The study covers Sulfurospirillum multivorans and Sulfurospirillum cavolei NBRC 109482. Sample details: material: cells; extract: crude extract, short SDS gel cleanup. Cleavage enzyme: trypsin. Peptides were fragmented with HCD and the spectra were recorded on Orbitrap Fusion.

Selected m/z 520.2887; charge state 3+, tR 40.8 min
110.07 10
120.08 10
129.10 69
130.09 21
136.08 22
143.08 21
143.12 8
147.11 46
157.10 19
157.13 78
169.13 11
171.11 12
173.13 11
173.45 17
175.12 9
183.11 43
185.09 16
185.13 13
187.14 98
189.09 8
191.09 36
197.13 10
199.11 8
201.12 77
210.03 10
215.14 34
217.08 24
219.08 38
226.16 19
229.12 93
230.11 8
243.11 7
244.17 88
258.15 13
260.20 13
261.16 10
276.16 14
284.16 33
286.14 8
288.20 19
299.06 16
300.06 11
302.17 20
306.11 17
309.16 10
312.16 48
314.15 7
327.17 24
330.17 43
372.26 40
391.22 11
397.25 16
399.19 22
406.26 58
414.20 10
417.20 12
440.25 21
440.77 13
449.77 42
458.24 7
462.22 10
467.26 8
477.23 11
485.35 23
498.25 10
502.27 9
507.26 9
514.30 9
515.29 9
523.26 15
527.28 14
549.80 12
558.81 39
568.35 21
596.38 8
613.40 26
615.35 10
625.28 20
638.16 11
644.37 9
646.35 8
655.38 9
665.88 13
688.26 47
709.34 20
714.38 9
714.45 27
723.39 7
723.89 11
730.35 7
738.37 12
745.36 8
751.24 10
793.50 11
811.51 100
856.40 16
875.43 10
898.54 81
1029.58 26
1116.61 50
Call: LDTLSMSPTQIKPK
Probability correct: 99%
Not ruled out: none found
PTMs: none; Calculated monoisotopic mass: 1557.8436 Da; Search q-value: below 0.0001; Species: Sulfurospirillum multivorans; Residues the ladder does not order: none
What each peak is: 811.51 y7; 187.14 internal TL-CO; 229.12 b2; 244.17 y2; 898.54 y8; 201.12 a2; 129.10 y1-H2O; 406.26 y7²⁺; 1116.61 y10; 312.16 b3-H2O; 147.11 y1; 330.17 b3; 449.77 y8²⁺; 372.26 y3; 558.81 y10²⁺; 219.08 internal SM; 191.09 internal SM-CO; 215.14 internal TL; 714.45 y6; 613.40 y5; 1029.58 y9; 327.17 internal PTQ; 217.08 internal DT; 485.35 y4; 130.09 y1-NH3; 440.25 internal PTQI; 568.35 internal PTQIK; 302.17 a3; 157.10 internal SP-CO; 226.16 y2-H2O; 306.11 internal SMS; 185.09 internal SP; 440.77 y8-H2O²⁺; 665.88 y12²⁺; 171.11 internal PT-CO; 417.20 internal DTLS; 549.80 y10-H2O²⁺; 793.50 y7-H2O; 723.89 y13²⁺ iso1; 197.13 internal TL-H2O; 414.20 internal SPTQ; 309.16 internal PTQ-H2O; 615.35 y11²⁺; 515.29 y9²⁺; 714.38 y13-H2O²⁺; 596.38 y5-NH3; 199.11 internal PT; 230.11 internal TQ; 286.14 internal SPT; 189.09 internal DT-CO; 723.39 y13²⁺; 730.35 b7-H2O